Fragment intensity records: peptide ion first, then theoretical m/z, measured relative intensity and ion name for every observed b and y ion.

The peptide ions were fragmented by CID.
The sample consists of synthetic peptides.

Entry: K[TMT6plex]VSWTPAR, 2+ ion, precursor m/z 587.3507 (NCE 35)
175.119(25) "y1"
246.156(13) "y2"
343.209(21) "y3"
359.188(70) "y6++"
408.722(3) "y7++"
416.250(3) "b5++"
444.257(6) "y4"
457.334(25) "b2"
464.776(3) "b6++"
500.295(14) "b7++"
544.366(31) "b3"
630.336(7) "y5"
717.368(21) "y6"
730.445(23) "b4"
816.436(11) "y7"
831.493(100) "b5"
928.545(27) "b6"
999.582(70) "b7"

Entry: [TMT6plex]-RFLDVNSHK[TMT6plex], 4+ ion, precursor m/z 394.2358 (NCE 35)
188.642(19) "y1++"
193.639(2) "b1++"
238.808(1) "y4+++"
257.171(43) "y2++"
267.173(2) "b2++"
300.687(9) "y3++"
310.173(1) "y6+++"
323.716(2) "b3++"
347.868(3) "y7+++"
357.708(7) "y4++"
376.276(100) "y1"
381.229(36) "b4++"
400.223(6) "b8+++"
407.243(10) "y5++"
430.763(10) "b5++"
464.756(11) "y6++"
487.785(27) "b6++"
513.335(9) "y2"
521.298(3) "y7++"
531.301(49) "b7++"
533.340(3) "b2"
600.367(1) "y3"

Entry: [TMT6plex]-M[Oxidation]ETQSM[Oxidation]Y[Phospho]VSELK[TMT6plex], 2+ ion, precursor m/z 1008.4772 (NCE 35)
376.276(100) "y1"
377.206(37) "b1"
489.360(72) "y2"
506.248(49) "b2"
524.270(4) "y6++"
607.296(22) "b3"
618.402(24) "y3"
641.304(1) "y8++"
705.434(67) "y4"
735.354(82) "b4"
755.857(2) "y10++"
804.503(29) "y5"
822.386(28) "b5"
1047.532(18) "y6"
1194.568(27) "y7"
1212.452(9) "b7"
1281.600(71) "y8"
1311.520(30) "b8"
1398.552(26) "b9"
1409.658(1) "y9"
1510.706(69) "y10"
1527.595(37) "b10"
1639.749(27) "y11"
1640.679(65) "b11"

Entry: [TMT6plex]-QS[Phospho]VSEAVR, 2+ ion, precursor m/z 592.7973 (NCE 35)
175.119(13) "y1"
274.187(4) "y2"
330.687(6) "y6++"
345.224(35) "y3"
358.229(12) "b1"
414.187(2) "y7++"
474.267(18) "y4"
525.227(20) "b2"
561.299(100) "y5"
624.296(5) "b3"
660.367(61) "y6"
711.328(3) "b4"
827.366(6) "y7"
840.370(12) "b5"
911.407(11) "b6"
1010.476(19) "b7"

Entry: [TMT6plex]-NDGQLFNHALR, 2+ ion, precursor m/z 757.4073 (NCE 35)
288.203(2) "y2"
305.675(1) "y5++"
344.213(17) "b1"
359.240(5) "y3"
459.240(88) "b2"
496.299(9) "y4"
516.262(7) "b3"
528.291(2) "y9++"
578.291(37) "b8++"
585.804(4) "y10++"
610.342(12) "y5"
613.809(32) "b9++"
644.320(36) "b4"
670.351(22) "b10++"
870.494(14) "y7"
904.473(16) "b6"
998.553(4) "y8"
1018.516(24) "b7"
1055.574(100) "y9"
1155.574(12) "b8"
1170.601(15) "y10"
1226.612(7) "b9"
1339.696(21) "b10"

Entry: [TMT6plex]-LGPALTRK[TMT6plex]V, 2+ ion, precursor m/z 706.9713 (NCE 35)
343.254(47) "b1"
400.276(33) "b2"
458.811(1) "y6++"
469.803(7) "b7++"
475.344(29) "y2"
497.328(3) "b3"
507.337(10) "y7++"
535.848(34) "y8++"
568.366(15) "b4"
631.445(11) "y3"
648.432(100) "b8++"
681.450(17) "b5"
732.493(14) "y4"
782.497(9) "b6"
845.577(14) "y5"
916.614(4) "y6"
938.598(17) "b7"
1013.667(53) "y7"
1070.688(95) "y8"

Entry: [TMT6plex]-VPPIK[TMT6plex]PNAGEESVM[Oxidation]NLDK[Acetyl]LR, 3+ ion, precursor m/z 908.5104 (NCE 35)
329.239(21) "b1"
458.309(12) "y3"
497.347(4) "b5++"
573.336(2) "y4"
636.428(1) "b4"
638.413(3) "b8++"
666.924(3) "b9++"
731.445(4) "b10++"
795.966(5) "b11++"
800.462(8) "y6"
839.482(4) "b12++"
865.923(2) "y15++"
889.017(5) "b13++"
947.498(3) "y7"
993.686(1) "b5"
1044.552(2) "y16++"
1076.098(5) "b16++"
1101.094(3) "y17++"
1133.598(19) "y9"
1149.620(3) "y18++"
1198.146(100) "y19++"
1218.664(2) "b18++"
1262.641(2) "y10"
1275.206(2) "b19++"
1275.819(2) "b8"
1448.705(1) "y12"
1730.838(1) "y15"

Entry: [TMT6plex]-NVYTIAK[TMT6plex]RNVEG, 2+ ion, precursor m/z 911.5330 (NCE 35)
344.213(20) "b1"
443.282(20) "b2"
558.340(1) "y8++"
574.294(8) "y5"
606.345(18) "b3"
608.864(2) "y9++"
624.889(4) "b7++"
690.396(6) "y10++"
702.940(16) "b8++"
707.393(18) "b4"
739.930(6) "y11++"
759.961(29) "b9++"
809.496(39) "b10++"
820.477(12) "b5"
874.017(100) "b11++"
891.514(12) "b6"
931.552(10) "y6"
1002.589(24) "y7"
1115.673(13) "y8"
1216.721(23) "y9"
1248.772(7) "b7"
1379.784(30) "y10"
1404.873(1) "b8"
1478.853(11) "y11"

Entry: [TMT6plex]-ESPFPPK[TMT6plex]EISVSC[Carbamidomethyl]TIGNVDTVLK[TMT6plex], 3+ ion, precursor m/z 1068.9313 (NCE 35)
345.242(2) "y4++"
359.213(9) "b1"
376.276(29) "y1"
446.245(12) "b2"
489.360(22) "y2"
543.298(3) "b3"
588.428(10) "y3"
594.363(1) "y9++"
621.368(12) "b7++"
644.887(6) "y10++"
685.890(27) "b8++"
689.476(47) "y4"
690.366(47) "b4"
724.903(3) "y11++"
742.432(34) "b9++"
768.419(5) "y12++"
785.948(28) "b10++"
787.419(10) "b5"
804.503(39) "y5"
817.953(6) "y13++"
835.482(35) "b11++"
861.469(5) "y14++"
878.998(27) "b12++"
884.472(3) "b6"
903.571(27) "y6"
918.011(12) "y15++"
959.013(14) "b13++"
982.532(11) "y16++"
1009.537(44) "b14++"
1017.614(26) "y7"
1074.636(21) "y8"
1094.590(21) "b16++"
1151.611(38) "b17++"
1161.161(6) "y17++"
1187.720(22) "y9"
1201.146(23) "b18++"
1209.688(12) "y18++"
1241.729(3) "b7"
1258.214(100) "y19++"
1288.767(12) "y10"
1309.183(8) "b20++"
1331.748(9) "y20++"
1358.717(13) "b21++"
1370.772(7) "b8"
1380.275(25) "y21++"
1415.259(15) "b22++"
1423.791(28) "y22++"
1448.798(10) "y11"
1483.856(6) "b9"
1535.830(22) "y12"
1570.888(5) "b10"
1634.898(4) "y13"
1669.957(5) "b11"
1721.931(7) "y14"
1756.989(2) "b12"
1835.015(3) "y15"
1917.019(1) "b13"
1964.057(3) "y16"

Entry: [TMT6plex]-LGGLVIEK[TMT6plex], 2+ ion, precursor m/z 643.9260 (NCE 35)
343.254(56) "b1"
359.239(2) "y4++"
376.276(100) "y1"
444.292(2) "y6++"
457.297(4) "b3"
505.318(23) "y2"
570.381(40) "b4"
618.402(47) "y3"
669.450(31) "b5"
717.471(17) "y4"
782.534(21) "b6"
830.555(4) "y5"
911.576(34) "b7"
944.598(54) "y7"

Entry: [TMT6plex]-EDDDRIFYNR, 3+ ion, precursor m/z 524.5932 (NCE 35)
430.701(3) "b5++"
434.743(19) "y6++"
474.240(5) "b2"
492.257(100) "y7++"
549.770(5) "y8++"
560.777(1) "b7++"
589.267(42) "b3"
599.294(2) "y4"
642.309(1) "b8++"
699.330(4) "b9++"
704.294(4) "b4"
712.378(2) "y5"

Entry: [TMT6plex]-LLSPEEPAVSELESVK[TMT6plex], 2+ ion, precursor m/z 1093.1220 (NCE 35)
343.254(18) "b1"
376.276(16) "y1"
456.338(32) "b2"
475.344(6) "y2"
543.370(70) "b3"
562.376(23) "y3"
595.845(1) "y9++"
640.423(2) "b4"
691.419(11) "y4"
769.466(34) "b5"
804.503(19) "y5"
821.940(4) "y13++"
865.456(1) "y14++"
898.508(75) "b6"
921.999(2) "y15++"
933.545(6) "y6"
995.561(3) "b7"
1020.577(37) "y7"
1066.598(14) "b8"
1119.646(8) "y8"
1165.667(21) "b9"
1190.683(4) "y9"
1252.699(4) "b10"
1287.736(100) "y10"
1381.741(9) "b11"
1416.778(23) "y11"
1494.825(6) "b12"
1545.821(4) "y12"
1623.868(11) "b13"
1642.874(83) "y13"
1710.900(5) "b14"
1729.906(18) "y14"
1809.968(4) "b15"
1842.990(13) "y15"

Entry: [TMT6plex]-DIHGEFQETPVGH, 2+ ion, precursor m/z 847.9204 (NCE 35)
312.167(4) "y3"
345.197(39) "b1"
409.219(84) "y4"
458.281(24) "b2"
464.740(7) "b6++"
510.267(37) "y5"
522.243(3) "y9++"
528.769(28) "b7++"
550.754(3) "y10++"
593.291(41) "b8++"
595.340(41) "b3"
619.283(4) "y11++"
639.310(10) "y6"
643.814(77) "b9++"
652.362(16) "b4"
675.826(12) "y12++"
692.341(29) "b10++"
741.875(47) "b11++"
767.368(12) "y7"
770.386(74) "b12++"
781.404(66) "b5"
914.437(26) "y8"
928.473(36) "b6"
1043.479(6) "y9"
1056.531(37) "b7"
1100.501(38) "y10"
1185.574(100) "b8"
1237.560(20) "y11"
1286.621(84) "b9"
1350.644(20) "y12"
1383.674(1) "b10"
1482.743(50) "b11"
1539.764(52) "b12"